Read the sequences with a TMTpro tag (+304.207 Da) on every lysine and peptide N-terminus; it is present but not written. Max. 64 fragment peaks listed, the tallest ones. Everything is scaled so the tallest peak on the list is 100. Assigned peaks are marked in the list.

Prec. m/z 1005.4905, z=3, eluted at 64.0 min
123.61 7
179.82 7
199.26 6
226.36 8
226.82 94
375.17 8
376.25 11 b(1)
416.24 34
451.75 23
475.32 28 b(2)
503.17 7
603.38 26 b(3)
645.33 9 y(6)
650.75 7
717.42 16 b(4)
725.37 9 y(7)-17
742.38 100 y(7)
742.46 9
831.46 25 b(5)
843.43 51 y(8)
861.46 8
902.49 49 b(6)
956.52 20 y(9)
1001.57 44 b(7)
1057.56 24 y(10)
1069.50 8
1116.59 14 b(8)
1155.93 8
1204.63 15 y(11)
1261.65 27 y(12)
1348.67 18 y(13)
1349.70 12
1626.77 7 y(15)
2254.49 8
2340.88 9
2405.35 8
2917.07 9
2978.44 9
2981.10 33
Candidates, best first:
1) AVQNNAVDSGQDYSGFTLTPSAQSPR	strong, 90%
Modifications: only the fixed ones
Chemical formula: C122[13C]7H201N35[15N]2O46
Calculated monoisotopic mass: 3013.4702 Da
Intensity explained: 60%

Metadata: Protein cleavage by trypsin. Acquisition was done on Orbitrap Fusion Lumos.